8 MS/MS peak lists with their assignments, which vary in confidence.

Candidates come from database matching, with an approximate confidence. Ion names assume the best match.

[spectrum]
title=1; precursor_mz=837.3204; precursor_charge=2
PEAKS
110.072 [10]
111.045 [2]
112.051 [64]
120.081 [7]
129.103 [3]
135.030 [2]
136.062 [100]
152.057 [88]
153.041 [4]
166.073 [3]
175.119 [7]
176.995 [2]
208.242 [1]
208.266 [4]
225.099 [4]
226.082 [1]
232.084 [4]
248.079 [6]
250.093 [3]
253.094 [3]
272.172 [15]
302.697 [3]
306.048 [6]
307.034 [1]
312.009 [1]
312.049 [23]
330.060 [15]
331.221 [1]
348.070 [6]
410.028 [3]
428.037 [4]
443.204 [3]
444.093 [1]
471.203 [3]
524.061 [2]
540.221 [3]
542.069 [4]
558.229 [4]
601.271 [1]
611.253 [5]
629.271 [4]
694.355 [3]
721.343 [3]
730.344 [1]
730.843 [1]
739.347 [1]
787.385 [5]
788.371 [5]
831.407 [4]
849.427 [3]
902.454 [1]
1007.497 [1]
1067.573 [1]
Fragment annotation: y1+ 175.119, y2+ 272.172, b4+ 471.203, b5+ 558.229, b6+ 629.271, b5-H2O+ 540.221, b6-H2O+ 611.253, a4+ 443.204, a6+ 601.271, H immonium 110.072, F immonium 120.081
Putative peptide: AFDHSAPSS(+79.97)APSS(+79.97)PR
How sure: outside chance
Other contenders: AFDHSAPS(+79.97)SAPSS(+79.97)PR (outside chance); AFDHSAPSSAPS(+79.97)S(+79.97)PR (outside chance); AFDHSAPS(+79.97)S(+79.97)APSSPR (outside chance)

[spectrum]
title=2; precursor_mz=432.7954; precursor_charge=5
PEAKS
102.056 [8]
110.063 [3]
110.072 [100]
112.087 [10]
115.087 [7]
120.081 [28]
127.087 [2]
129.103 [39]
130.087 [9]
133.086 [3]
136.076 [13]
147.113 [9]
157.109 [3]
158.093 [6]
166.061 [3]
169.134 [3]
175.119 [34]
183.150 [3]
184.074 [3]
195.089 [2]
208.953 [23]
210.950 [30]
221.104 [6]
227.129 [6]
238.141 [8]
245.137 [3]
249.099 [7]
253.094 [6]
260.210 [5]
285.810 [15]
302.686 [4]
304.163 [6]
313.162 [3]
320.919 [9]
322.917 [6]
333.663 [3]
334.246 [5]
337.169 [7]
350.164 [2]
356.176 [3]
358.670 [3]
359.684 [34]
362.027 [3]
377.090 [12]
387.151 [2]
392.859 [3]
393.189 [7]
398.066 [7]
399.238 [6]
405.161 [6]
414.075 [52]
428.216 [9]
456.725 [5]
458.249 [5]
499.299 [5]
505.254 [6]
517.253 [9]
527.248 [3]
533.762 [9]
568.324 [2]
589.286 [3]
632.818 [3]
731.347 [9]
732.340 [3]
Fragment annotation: y1+ 175.119, y3+++ 130.087, y4++ 238.141, y7++ 359.684, y8++ 428.216, y8+++ 285.810, y9++ 456.725, y10++ 505.254, y10+++ 337.169, y11++ 533.762, y11+++ 356.176, y1-H2O+ 157.109, y1-NH3+ 158.093, y4-NH3+ 458.249, y12-NH3++ 589.286, b3-H3PO4+ 313.162, b5-H3PO4+ 517.253, b7-H3PO4+ 731.347, b10-H3PO4++ 527.248, internal GH 195.089, internal DH 253.094, E immonium 102.056, H immonium 110.072, R-NH3 immonium 112.087, F immonium 120.081
Putative peptide: S(+79.97)RSFGVDHQGPGHGGESGRR
How sure: uncertain
Other contenders: SRS(+79.97)FGVDHQGPGHGGESGRR (uncertain)
Source protein: Uncharacterized protein (NCU01297, Q1K7W7) | Protein positions: 442-461

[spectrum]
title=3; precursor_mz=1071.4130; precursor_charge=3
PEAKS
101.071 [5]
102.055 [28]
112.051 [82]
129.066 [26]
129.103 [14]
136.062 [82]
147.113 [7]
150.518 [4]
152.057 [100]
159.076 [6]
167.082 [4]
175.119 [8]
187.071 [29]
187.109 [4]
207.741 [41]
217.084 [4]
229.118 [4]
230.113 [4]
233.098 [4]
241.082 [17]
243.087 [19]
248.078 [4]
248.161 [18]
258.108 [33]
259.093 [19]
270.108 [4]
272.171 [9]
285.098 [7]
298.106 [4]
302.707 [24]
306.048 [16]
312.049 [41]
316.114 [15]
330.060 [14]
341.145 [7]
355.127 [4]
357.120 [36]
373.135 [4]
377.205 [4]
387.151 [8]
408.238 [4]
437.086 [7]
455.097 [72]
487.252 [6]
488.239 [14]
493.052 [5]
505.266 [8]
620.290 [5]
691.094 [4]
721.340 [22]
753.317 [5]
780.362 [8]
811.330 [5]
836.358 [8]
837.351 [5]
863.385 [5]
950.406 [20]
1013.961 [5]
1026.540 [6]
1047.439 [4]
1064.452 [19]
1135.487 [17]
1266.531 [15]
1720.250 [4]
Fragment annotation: y1+ 147.113, y2+ 248.161, y3+ 377.205, y4+ 505.266, y5+ 620.290, y6+ 721.340, y7+ 836.358, y8+ 950.406, y9+ 1064.452, y10+ 1135.487, y11+ 1266.531, b2+ 129.066, b3+ 258.108, b4+ 387.151, y1-H2O+ 129.103, y4-H2O+ 487.252, y4-NH3+ 488.239, a2+ 101.071, a3+ 230.113, internal GEE-H2O 298.106, internal GEE 316.114, internal QED-H2O 355.127, internal QED 373.135, E immonium 102.055
Putative peptide: AGEEGT(+79.97)DT(+79.97)PRATQEDVEMANNDTDQETK
How sure: uncertain
Other contenders: AGEEGTDT(+79.97)PRAT(+79.97)QEDVEMANNDTDQETK (outside chance); AGEEGT(+79.97)DTPRAT(+79.97)QEDVEMANNDTDQETK (outside chance)
Source protein: HMG box domain-containing protein (NCU07568, Q7S1Y5) | Protein positions: 321-348

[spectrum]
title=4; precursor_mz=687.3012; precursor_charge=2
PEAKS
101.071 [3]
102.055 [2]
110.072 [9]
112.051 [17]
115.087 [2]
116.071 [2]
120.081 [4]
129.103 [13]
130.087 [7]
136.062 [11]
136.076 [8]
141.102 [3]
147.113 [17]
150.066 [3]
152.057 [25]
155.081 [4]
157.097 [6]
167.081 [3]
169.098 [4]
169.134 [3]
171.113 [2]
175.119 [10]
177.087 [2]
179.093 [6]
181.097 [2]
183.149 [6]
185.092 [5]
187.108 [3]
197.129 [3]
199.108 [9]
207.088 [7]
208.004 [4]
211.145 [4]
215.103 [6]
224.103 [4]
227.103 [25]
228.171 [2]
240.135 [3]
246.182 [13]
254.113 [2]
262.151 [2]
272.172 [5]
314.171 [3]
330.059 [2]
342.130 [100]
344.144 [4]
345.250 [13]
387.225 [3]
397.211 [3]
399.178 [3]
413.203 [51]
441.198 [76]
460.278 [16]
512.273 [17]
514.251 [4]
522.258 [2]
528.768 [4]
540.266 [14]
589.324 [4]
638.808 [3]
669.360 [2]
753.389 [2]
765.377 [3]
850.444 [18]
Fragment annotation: y1+ 147.113, y3+ 397.211, y7+ 765.377, b2+ 185.092, y1-H2O+ 129.103, y1-NH3+ 130.087, b2-H2O+ 167.081, b3-H2O+ 224.103, a2+ 157.097, Y immonium 136.076
Putative peptide: SPGSLS(+79.97)PGDVSYK
How sure: uncertain
Other contenders: SPGS(+79.97)LSPGDVSYK (outside chance); S(+79.97)PGSLSPGDVSYK (outside chance)
Source protein: ADF-H domain-containing protein (NCU00432, U9W3H7) | Protein positions: 766-778

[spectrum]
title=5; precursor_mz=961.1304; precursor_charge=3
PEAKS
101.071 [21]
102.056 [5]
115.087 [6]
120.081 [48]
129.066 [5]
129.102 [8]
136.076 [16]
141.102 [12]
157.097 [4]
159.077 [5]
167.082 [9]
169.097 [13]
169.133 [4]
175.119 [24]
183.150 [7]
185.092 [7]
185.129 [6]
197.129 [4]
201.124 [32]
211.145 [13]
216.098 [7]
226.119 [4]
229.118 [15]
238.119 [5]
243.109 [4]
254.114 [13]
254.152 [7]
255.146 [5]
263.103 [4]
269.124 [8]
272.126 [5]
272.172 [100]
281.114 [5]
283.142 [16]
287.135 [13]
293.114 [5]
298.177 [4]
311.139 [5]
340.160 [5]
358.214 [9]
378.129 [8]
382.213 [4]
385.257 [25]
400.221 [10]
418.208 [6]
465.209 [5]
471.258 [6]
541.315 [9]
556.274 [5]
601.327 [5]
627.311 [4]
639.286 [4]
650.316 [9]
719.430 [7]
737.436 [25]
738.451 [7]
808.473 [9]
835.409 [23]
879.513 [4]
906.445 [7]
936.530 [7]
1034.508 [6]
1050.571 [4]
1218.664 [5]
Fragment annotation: y1+ 175.119, y3+ 385.257, y5+ 639.286, y7+ 835.409, y7++ 418.208, y8+ 906.445, y10+ 1034.508, b2+ 159.077, b3+ 287.135, b4+ 400.221, b5+ 471.258, y5-H3PO4+ 541.315, y5-H2O++ 311.139, y7-H3PO4+ 737.436, y8-H3PO4+ 808.473, y9-H3PO4+ 879.513, y10-H3PO4+ 936.530, y11-H3PO4+ 1050.571, y13-H3PO4+ 1218.664, y13-NH3++ 650.316, b3-H2O+ 269.124, b4-H2O+ 382.213, b7-H2O+ 627.311, internal GA 129.066, internal PA-CO 141.102, internal SP-CO 157.097, internal SP-H2O 167.082, internal PA 169.097, internal PV-CO 169.133, internal PL-CO 183.150, internal SP 185.092, internal LA 185.129, internal PV 197.129, internal PL 211.145, internal SQ 216.098, internal ANG 243.109, internal SSP-H2O 254.114, internal SSP 272.126, internal PAN 283.142, internal YE 293.114, internal SPL 298.177, internal PANG 340.160, internal PLF 358.214, Q immonium 101.071, E immonium 102.056, F immonium 120.081, Y immonium 136.076
Putative peptide: ASQLASSPLFYEPSSPANGAAPVSS(+79.97)PLR
How sure: favoured
Other contenders: ASQLASSPLFYEPSSPANGAAPVS(+79.97)SPLR (outside chance)
Source protein: DNA replication licensing factor MCM4 (NCU02539, Q7SHS5) | Protein positions: 38-65

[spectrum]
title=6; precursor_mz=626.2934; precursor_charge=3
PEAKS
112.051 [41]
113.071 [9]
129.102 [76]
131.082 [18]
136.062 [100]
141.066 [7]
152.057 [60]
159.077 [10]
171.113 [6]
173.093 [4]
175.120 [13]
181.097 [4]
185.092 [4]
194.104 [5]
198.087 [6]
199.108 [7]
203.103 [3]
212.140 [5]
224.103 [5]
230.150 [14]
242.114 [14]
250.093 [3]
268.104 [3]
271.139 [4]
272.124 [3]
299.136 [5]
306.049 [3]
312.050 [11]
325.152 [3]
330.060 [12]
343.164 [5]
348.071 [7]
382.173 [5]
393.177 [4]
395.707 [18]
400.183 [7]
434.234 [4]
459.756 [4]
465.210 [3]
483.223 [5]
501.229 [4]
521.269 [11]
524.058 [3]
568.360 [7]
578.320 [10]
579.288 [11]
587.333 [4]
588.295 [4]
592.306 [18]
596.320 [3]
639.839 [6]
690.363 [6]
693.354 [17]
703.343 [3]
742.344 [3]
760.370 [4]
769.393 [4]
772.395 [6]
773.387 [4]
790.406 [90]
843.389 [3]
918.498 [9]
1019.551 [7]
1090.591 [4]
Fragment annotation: y1+ 175.120, y4+ 434.234, y5+ 521.269, y6+ 592.306, y7+ 693.354, y8+ 790.406, y8++ 395.707, y9+ 918.498, y9++ 459.756, y10+ 1019.551, y11+ 1090.591, y12++ 596.320, y13++ 639.839, y14++ 690.363, y16++ 769.393, b2+ 159.077, y8-H2O+ 772.395, y8-NH3+ 773.387, b2-H2O+ 141.066, b3-H3PO4+ 242.114, b4-H3PO4+ 299.136, b5-H3PO4+ 400.183, b6-H3PO4+ 501.229, a2+ 131.082
Putative peptide: SAT(+79.97)GTTSTATKPTASSATR
How sure: uncertain
Other contenders: S(+79.97)ATGTTSTATKPTASSATR (outside chance)
Source protein: ELK domain-containing protein (NCU04826, Q7S6K9) | Protein positions: 117-135

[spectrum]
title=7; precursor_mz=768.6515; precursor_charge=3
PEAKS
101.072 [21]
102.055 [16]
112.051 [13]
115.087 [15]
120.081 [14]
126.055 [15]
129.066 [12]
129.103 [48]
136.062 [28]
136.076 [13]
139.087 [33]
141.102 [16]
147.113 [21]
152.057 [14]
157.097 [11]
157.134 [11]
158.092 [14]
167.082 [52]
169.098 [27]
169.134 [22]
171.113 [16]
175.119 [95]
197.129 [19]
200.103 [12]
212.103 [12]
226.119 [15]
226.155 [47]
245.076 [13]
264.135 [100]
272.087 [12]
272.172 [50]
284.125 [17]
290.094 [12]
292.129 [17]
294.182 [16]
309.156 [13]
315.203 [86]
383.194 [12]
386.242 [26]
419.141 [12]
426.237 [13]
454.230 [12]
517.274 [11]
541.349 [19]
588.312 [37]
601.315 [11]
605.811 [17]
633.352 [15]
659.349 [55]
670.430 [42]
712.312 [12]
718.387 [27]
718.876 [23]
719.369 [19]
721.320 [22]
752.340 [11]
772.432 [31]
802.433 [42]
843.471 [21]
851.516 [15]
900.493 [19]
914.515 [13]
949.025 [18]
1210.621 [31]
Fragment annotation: y1+ 175.119, y4+ 517.274, y5+ 588.312, y6+ 659.349, y7+ 772.432, y8+ 843.471, y9+ 914.515, b4+ 419.141, y1-NH3+ 158.092, b3-H2O+ 272.087, Q immonium 101.072, E immonium 102.055
Putative peptide: SSDEPT(+79.97)PTS(+79.97)AEQAALAAQVDR
How sure: uncertain
Other contenders: SSDEPT(+79.97)PT(+79.97)SAEQAALAAQVDR (outside chance); SSDEPTPT(+79.97)S(+79.97)AEQAALAAQVDR (outside chance)
Source protein: Mitogen activated protein kinase kinase 2, variant (mek-2, V5INR7) | Protein positions: 367-387

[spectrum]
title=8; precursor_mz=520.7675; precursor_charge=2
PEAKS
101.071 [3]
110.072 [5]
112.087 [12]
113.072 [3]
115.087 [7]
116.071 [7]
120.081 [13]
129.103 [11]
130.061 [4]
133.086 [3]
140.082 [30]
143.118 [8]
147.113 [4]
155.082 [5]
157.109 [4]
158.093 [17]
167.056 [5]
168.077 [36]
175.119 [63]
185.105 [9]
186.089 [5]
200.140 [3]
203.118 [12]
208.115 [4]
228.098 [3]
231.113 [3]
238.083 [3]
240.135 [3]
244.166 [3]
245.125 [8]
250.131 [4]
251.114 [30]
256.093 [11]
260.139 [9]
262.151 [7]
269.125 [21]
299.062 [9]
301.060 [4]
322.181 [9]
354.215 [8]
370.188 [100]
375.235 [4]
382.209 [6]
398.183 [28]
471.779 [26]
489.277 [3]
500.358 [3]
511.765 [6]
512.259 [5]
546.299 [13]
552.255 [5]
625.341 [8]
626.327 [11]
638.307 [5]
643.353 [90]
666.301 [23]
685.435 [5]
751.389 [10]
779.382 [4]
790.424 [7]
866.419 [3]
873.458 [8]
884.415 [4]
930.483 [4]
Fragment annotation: y1+ 175.119, y2+ 262.151, y3+ 375.235, b5+ 666.301, b6+ 779.382, b7+ 866.419, y1-H2O+ 157.109, y1-NH3+ 158.093, y2-NH3+ 245.125, b3-NH3+ 354.215, a5+ 638.307, a6+ 751.389, precursor-H3PO4++ 471.779, precursor-H2O++ 511.765, Q immonium 101.071, R-NH3 immonium 112.087
Putative peptide: RTIQS(+79.97)LSR
How sure: favoured
Other contenders: RT(+79.97)IQSLSR (outside chance)
Source protein: Uncharacterized protein (NCU02622, Q7SFZ8) | Protein positions: 5-12

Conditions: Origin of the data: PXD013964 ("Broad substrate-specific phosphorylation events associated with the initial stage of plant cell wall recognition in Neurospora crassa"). Sample source (organism): Neurospora crassa. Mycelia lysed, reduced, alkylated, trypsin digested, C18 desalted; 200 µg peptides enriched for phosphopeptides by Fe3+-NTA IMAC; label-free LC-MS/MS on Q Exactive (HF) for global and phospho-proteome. For digestion, trypsin was used.